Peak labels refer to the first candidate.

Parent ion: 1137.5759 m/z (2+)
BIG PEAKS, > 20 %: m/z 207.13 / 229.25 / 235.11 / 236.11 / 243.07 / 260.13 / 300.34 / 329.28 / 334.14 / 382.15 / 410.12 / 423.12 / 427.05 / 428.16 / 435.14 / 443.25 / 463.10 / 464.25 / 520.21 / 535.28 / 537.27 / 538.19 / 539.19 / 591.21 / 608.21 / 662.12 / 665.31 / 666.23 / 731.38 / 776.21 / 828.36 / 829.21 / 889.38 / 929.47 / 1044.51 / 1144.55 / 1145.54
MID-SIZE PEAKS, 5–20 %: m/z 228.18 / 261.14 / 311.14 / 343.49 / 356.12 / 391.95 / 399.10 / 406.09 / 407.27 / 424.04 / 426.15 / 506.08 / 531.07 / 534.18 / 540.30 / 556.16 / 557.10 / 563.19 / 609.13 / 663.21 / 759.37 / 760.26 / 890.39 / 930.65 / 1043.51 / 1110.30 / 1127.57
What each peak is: 260.13 y2 +IK | 423.12 y3 +Y | 537.27 y4 +N | 608.21 y5 +A | 665.31 y6 +G | 828.36 y7 +Y | 929.47 y8 +T | 1043.51 y9 +N | 1144.55 y10 +T | 235.11 b2 +AY | 334.14 b3 +V | 463.10 b4 +E | 534.18 b5 +A | 591.21 b6 +G | 662.12 b7 +A | 776.21 b8 +N | 889.38 b9 +I | 243.07 y2-NH3 | 520.21 y4-NH3 | 759.37 b8-NH3 | 207.13 a2 | 435.14 a4 | 563.19 a6 | 663.21 b7 iso1 | 890.39 b9 iso1 | 930.65 y8 iso1
Assignment: AYVEAGANIIQTNTYGANYIK (confidence 99%)
PTMs: none
Formula: C102H156N26O33
Precursor mass error: +1.9 ppm
Intensity explained: 50%
Protein: Bifunctional homocysteine S-methyltransferase/5,10-methylenetetrahydrofolate reductase (yitJ, O06745)
Species: Bacillus subtilis
Residues the ladder does not order: A1-Y2, I10-Q11, I20-K21

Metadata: Organism: Bacillus subtilis subsp. subtilis NCIB 3610 = ATCC 6051 = DSM 10. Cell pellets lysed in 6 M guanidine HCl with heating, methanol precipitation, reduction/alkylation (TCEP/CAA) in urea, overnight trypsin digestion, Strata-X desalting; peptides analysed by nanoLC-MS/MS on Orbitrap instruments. Conditions of this sample: strain: NCIB 3610; material: pellicle biofilm cells; time: 32 h. Digested with trypsin. For these spectra the fragmentation method was HCD. Fragment tolerance: 0.5 m/z.